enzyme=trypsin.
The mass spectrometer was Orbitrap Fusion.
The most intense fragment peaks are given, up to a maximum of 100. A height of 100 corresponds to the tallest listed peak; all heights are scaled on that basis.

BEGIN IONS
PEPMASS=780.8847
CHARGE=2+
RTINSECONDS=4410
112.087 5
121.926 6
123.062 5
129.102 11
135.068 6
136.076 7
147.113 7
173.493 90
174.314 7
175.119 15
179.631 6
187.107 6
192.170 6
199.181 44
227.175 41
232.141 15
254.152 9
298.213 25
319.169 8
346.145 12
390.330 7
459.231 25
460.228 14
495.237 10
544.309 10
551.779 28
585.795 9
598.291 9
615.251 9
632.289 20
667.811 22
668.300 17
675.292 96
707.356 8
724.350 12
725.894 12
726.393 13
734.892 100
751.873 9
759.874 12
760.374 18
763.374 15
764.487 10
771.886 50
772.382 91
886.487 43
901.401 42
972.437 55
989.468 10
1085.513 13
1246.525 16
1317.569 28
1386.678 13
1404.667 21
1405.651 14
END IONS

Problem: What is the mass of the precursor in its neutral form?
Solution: Evaluating 2 × (m/z − 1.00728) gives 1559.755 Da.

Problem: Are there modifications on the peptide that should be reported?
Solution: Yes, carboxymethylation on C4 and carboxymethylation on C12.

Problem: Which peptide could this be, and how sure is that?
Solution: LLAC[+58.0055]IASRPGQC[+58.0055]GR
Probability: 99%
Other contenders: -

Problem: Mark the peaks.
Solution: y1+ +R (175.12), y2+ +G (232.14), y6+ (675.29), y9+ +ASR (989.47), y9++ (495.24), y10++ +I (551.78), y11++ +C[+58.0055] (632.29), y12++ +A (667.81), y13++ +L (724.35), b2+ +LL (227.18), b3+ +A (298.21), b4+ +C[+58.0055] (459.23), b8+ (886.49), b13+ (1386.68), y8-NH3+ (901.40), y9-NH3+ (972.44), y10-NH3+ (1085.51), y11-NH3+ (1246.53), y12-NH3+ (1317.57), a2+ (199.18), parent-H2O++ (771.89), parent-NH3++ (772.38), int LAC[+58.0055] (346.15), imm R-NH3 (112.09)

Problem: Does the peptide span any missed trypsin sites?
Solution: No site was missed.

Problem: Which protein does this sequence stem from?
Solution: Small ribosomal subunit protein eS8 (RPS8, P62241), residues 171 to 184.

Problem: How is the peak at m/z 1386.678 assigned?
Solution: m/z 1386.678 is b13+: the first 13 residues (LLACIASRPGQCG), charge 1+.